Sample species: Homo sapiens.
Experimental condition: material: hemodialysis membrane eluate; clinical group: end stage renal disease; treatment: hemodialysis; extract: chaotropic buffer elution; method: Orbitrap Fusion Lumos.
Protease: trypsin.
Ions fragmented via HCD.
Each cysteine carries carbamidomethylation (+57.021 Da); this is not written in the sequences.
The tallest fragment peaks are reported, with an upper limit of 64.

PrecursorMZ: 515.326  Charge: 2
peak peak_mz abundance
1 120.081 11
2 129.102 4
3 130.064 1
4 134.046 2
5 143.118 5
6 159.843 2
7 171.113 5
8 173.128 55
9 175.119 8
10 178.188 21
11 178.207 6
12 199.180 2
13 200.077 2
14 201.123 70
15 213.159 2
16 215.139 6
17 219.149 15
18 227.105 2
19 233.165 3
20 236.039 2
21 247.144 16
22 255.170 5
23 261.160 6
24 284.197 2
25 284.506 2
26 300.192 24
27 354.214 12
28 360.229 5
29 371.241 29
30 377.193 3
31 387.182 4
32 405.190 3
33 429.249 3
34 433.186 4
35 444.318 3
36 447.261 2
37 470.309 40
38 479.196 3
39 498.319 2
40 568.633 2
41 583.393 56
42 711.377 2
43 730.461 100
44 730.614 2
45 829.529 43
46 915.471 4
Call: SLVFLVPVR (0.99)
Modifications: none
Formula: C50H84N12O11
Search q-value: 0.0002
Source protein: Integrin alpha-M (ITGAM, P11215)
Organism: Homo sapiens
Fragment ions:
imm F	120.081
a2	173.128
y1	175.119
b2	201.123
int(LV)	213.159
int(VF-CO)	219.149
int(FL-CO)	233.165
int(VF)	247.144
int(FL)	261.160
b3	300.192
y3-NH3	354.214
int(LVF)	360.229
y3	371.241
b4-H2O	429.249
b4	447.261
y4	470.309
y5	583.393
y6	730.461
y7	829.529